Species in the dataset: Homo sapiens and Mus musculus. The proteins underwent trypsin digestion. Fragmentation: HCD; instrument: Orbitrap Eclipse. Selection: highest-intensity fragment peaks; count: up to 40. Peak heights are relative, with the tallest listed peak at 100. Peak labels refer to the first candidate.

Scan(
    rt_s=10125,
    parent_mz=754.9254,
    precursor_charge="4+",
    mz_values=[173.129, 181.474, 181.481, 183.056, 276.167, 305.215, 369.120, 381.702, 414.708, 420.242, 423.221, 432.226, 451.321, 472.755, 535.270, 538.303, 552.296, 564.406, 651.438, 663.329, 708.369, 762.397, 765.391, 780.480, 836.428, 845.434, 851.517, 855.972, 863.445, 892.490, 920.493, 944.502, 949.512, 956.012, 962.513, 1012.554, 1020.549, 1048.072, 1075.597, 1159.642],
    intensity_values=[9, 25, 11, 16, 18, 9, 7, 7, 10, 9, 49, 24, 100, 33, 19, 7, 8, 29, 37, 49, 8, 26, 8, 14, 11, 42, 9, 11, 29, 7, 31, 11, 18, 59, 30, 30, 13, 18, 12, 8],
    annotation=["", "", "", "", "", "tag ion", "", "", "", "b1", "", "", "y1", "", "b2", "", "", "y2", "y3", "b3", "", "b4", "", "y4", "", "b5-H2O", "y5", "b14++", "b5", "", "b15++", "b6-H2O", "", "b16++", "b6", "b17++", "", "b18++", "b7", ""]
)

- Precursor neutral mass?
  That works out to 3015.672 Da: (m/z − 1.00728) × 4.

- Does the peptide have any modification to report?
  Yes. Modification(s): a TMTpro tag on the N-terminus and a TMTpro tag on K24.

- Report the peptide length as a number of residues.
  24 amino acid residues.

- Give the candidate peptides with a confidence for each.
  (tmtpro)-DDQVTVIGAGVTLHEALAAAESLK(tmtpro)
Match confidence: 0.99

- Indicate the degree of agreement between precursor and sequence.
  Theoretical m/z = 754.9257, thus error = -0.4 ppm.

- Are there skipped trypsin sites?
  No site was missed.